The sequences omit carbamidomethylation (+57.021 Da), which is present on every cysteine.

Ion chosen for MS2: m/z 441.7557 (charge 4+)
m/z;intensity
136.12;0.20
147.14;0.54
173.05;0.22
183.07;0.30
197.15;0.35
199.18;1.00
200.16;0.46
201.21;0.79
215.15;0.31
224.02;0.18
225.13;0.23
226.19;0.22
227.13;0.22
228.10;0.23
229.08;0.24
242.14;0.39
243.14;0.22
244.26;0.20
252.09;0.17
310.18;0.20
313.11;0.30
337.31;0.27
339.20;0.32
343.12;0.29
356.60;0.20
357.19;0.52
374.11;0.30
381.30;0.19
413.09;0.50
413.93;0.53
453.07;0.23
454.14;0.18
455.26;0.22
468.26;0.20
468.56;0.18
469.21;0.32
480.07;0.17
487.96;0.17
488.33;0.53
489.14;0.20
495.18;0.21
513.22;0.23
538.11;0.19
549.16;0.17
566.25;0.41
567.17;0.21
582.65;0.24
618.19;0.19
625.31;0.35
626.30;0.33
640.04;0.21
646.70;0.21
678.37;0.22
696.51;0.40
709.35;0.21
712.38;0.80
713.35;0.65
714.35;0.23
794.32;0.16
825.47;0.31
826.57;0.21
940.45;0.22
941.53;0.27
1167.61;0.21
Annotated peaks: 147.14 y1 +K, 374.11 y3 +NL, 488.33 y4 +N, 625.31 y5 +H, 712.38 y6 +S, 825.47 y7 +L, 940.45 y8 +D, 1167.61 y10 +NL, 468.26 b4, 242.14 y2-18, 337.31 b3-18, 199.18 a2, 356.60 y6^2+ or b6^2+, 413.09 b7^2+ or y7^2+, 489.14 y4 isotope, 826.57 y7 isotope
Rank 1: LIKLENLDLSHNNLK
How sure: very strong, 99%
Monoisotopic mass: 1762.9941 Da
Precursor mass error: -0.2 ppm
Share of listed intensity explained: 32%
Bond coverage: 9 of 14
Protein: Platelet glycoprotein Ib alpha chain (Gp1ba, O35930)
Measured neutral mass: 1762.994 Da
Residues whose order the peaks leave open: L1-L4, N6-L7, N13-L14

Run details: The specimen is from Mus musculus. Digestion protease: trypsin. Low-resolution MS/MS; allow 0.5 m/z on fragment masses.